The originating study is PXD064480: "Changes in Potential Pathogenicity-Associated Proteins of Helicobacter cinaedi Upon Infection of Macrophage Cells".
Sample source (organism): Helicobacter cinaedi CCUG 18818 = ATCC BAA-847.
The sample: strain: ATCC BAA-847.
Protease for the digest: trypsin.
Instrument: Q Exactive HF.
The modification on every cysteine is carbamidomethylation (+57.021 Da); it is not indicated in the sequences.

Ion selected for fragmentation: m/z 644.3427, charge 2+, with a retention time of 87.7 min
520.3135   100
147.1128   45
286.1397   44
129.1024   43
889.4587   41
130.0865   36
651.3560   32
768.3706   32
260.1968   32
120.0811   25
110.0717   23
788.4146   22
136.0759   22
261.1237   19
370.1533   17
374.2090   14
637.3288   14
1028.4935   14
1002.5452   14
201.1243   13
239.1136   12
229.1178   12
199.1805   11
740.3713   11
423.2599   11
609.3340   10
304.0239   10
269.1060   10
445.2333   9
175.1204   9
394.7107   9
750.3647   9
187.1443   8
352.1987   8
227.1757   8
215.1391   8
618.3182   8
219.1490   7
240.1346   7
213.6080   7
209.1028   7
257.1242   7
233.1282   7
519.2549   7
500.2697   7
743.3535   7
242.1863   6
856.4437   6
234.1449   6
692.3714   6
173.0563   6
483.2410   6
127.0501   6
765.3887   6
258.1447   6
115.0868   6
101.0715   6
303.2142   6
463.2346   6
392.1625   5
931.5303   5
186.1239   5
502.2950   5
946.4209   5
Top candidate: GDLLTHMPYLK
Est. probability: 99%
Molecular formula: C59H94N14O16S; Matched intensity: 81%; Backbone bonds with an ion: 9 of 10; Precursor neutral mass: 1286.671 Da
What each peak is: imm. H at 110.0717, y1-H2O at 129.1024, y1-NH3 at 130.0865, imm. Y at 136.0759, y1 at 147.1128, b2 at 173.0563, int LT-CO at 187.1443, int LL-CO at 199.1805, int DL-CO at 201.1243, int LT at 215.1391, int LL at 227.1757, int DL at 229.1178, int PY-CO at 233.1282, int TH at 239.1136, y2-H2O at 242.1863, a3 at 258.1447, y2 at 260.1968, int PY at 261.1237, int HM at 269.1060, b3 at 286.1397, int LTH at 352.1987, int THM at 370.1533, int PYL at 374.2090, int MPY at 392.1625, y6(2+) at 394.7107, y3 at 423.2599, y7(2+) at 445.2333, int LTHM at 483.2410, b5 at 500.2697, y4 at 520.3135, a6 at 609.3340, b6 at 637.3288, y5 at 651.3560, a7 at 740.3713, b7-H2O at 750.3647, b7 at 768.3706, y6 at 788.4146, y7 at 889.4587, y8 at 1002.5452, b9 at 1028.4935